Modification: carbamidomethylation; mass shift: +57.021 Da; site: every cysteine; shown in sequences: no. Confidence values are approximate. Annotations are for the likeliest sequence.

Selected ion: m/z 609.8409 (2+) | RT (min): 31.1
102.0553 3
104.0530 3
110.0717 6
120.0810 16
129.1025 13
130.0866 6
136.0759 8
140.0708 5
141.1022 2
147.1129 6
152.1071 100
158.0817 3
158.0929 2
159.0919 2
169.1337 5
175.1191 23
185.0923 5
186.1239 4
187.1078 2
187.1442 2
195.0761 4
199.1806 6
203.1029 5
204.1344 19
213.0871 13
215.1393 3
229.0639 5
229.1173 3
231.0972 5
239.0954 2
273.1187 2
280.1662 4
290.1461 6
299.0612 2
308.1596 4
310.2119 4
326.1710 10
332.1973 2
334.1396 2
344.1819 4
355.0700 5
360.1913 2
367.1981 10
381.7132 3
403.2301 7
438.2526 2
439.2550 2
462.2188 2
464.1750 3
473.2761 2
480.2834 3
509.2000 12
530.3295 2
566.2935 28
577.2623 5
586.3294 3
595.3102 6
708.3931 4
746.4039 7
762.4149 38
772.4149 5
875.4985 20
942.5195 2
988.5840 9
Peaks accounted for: y1 at 175.1191; y2 at 290.1461; y3 at 403.2301; y4 at 566.2935; y5 at 762.4149; y5++ at 381.7132; y6 at 875.4985; y6++ at 438.2526; y7 at 988.5840; b2 at 231.0972; b3 at 344.1819; y1-NH3 at 158.0929; y2-NH3 at 273.1187; b2-H2O at 213.0871; b3-H2O at 326.1710; b4-H2O at 439.2550; a1 at 102.0553; a2 at 203.1029; internal IK[Crotonyl]Y at 473.2761; imm. Y at 136.0759
Sequence: ETLIK[Crotonyl]YLDR
Estimated confidence: 99%
Runners-up: nothing close
Modified residues: crotonylation on K5; Molecular formula: C56H91N13O17; Theoretical neutral mass: 1217.6656 Da; Intensity explained: 38%; Taxon: Escherichia coli; Measured neutral mass: 1217.667 Da; Stretches of unproven order: E1-T2

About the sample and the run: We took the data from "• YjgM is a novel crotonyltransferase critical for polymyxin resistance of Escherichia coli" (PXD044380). The material is from Escherichia coli. Experimental condition: material: whole-cell protein; genotype: wild type; extract: crotonyl-lysine peptide enrichment. Enzyme used for proteolysis: trypsin. Data were collected with HCD fragmentation on Q Exactive.